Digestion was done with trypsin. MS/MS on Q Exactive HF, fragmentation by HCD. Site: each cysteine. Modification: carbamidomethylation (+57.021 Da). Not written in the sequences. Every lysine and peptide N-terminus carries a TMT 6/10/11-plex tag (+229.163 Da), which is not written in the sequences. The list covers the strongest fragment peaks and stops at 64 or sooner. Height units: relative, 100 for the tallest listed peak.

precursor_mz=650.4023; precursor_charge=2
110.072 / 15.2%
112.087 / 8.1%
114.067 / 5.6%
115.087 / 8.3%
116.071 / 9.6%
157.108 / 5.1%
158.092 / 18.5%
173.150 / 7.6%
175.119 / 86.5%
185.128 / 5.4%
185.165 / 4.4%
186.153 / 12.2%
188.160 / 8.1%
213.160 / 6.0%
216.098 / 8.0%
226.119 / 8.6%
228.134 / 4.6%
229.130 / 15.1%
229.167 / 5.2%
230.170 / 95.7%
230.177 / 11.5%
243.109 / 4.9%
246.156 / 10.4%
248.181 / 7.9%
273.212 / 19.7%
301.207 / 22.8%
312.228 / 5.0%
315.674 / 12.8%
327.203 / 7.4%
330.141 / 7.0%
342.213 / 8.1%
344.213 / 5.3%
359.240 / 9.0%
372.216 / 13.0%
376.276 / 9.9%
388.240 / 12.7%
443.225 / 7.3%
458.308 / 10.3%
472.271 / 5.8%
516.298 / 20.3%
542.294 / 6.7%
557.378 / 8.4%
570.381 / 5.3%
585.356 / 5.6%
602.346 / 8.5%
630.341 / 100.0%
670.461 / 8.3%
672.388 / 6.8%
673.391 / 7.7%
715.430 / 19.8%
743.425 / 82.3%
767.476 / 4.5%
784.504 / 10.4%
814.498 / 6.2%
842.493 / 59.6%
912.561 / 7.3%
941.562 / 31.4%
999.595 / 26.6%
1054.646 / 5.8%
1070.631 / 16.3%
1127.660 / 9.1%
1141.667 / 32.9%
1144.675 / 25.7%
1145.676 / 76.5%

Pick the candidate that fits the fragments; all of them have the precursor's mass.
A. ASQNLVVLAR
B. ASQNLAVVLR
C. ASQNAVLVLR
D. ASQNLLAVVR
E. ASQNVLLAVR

Answer: A
b and y ions that find a matching peak: 17 for A, 11 for B, 9 for C, 11 for D and 11 for E.

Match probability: 99%
Interpreted peaks: 630.341: b4, 230.170: intact tag, 175.119: y1, 743.425: b5, 842.493: b6, 941.562: b7, 999.595: y9, 301.207: b1, 516.298: b3, 715.430: a5, 273.212: a1, 158.092: y1-NH3, 229.130: y2-NH3, 388.240: b2, 784.504: y7, 246.156: y2, 458.308: y4, 359.240: y3, 602.346: a4, 557.378: y5, 670.461: y6, 112.087: immonium R-NH3, 342.213: y3-NH3, 216.098: int. SQ, 327.203: int. NLV, 443.225: int. SQNL, 912.561: y8, 330.141: int. SQN, 814.498: a6, 213.160: int. LV, 1054.646: b8, 185.128: int. LA, 157.108: y1-H2O, 312.228: int. LVV, 243.109: int. QN, 228.134: int. NL, 767.476: y7-NH3, 185.165: int. LV-CO